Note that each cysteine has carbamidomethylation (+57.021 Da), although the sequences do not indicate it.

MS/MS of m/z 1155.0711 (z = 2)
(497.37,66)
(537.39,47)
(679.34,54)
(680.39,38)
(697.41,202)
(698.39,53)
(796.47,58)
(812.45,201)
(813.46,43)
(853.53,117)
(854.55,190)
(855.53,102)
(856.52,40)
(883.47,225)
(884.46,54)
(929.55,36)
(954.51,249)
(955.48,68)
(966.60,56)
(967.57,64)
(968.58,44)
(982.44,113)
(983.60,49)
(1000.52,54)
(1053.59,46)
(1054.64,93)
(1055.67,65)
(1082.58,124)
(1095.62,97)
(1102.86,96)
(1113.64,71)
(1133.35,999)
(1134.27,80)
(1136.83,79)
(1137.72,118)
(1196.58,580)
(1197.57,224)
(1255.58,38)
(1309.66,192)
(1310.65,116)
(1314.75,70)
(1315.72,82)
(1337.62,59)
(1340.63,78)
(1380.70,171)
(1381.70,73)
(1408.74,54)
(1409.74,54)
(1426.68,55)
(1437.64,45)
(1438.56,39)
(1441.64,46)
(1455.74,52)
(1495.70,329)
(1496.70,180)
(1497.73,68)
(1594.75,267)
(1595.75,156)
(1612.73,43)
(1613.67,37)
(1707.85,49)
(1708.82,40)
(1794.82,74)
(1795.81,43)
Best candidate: ESLNASIVDAINQAADCWGIR[Label:13C(6)] (confident)
Share of listed intensity explained: 62%
Bonds covered: 13 of 20
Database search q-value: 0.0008
Measured neutral mass: 2308.128 Da
Fragment matches:
537.39 → y4+
812.45 → y6+
883.47 → y7+
954.51 → y8+
1082.58 → y9+
1196.58 → y10+
1309.66 → y11+
1380.70 → y12+
1495.70 → y13+
1594.75 → y14+
1707.85 → y15+
854.55 → y15++
1794.82 → y16+
929.55 → b9+
1000.52 → b10+
1113.64 → b11+
1426.68 → b14+
1612.73 → b16+
679.34 → y5-H2O+
497.37 → b5-H2O+
796.47 → b8-H2O+
982.44 → b10-H2O+
1095.62 → b11-H2O+
1337.62 → b13-H2O+
1408.74 → b14-H2O+
1409.74 → b14-NH3+
697.41 → y5+ or b7-H2O+
813.46 → y6+ M+1
884.46 → y7+ M+1
955.48 → y8+ M+1
1197.57 → y10+ M+1
1310.65 → y11+ M+1
1381.70 → y12+ M+1
1496.70 → y13+ M+1
1613.67 → b16+ M+1
1708.82 → y15+ M+1
1795.81 → y16+ M+1

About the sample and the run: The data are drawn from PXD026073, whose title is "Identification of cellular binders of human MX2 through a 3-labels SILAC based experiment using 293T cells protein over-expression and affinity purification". Species: Homo sapiens. Conditions of this sample: strain: 293T; material: cell lysate; extract: streptavidin affinity purification. Proteolytic enzyme: trypsin. Spectra were acquired on LTQ Orbitrap Velos. Fragment tolerance: 0.5 m/z.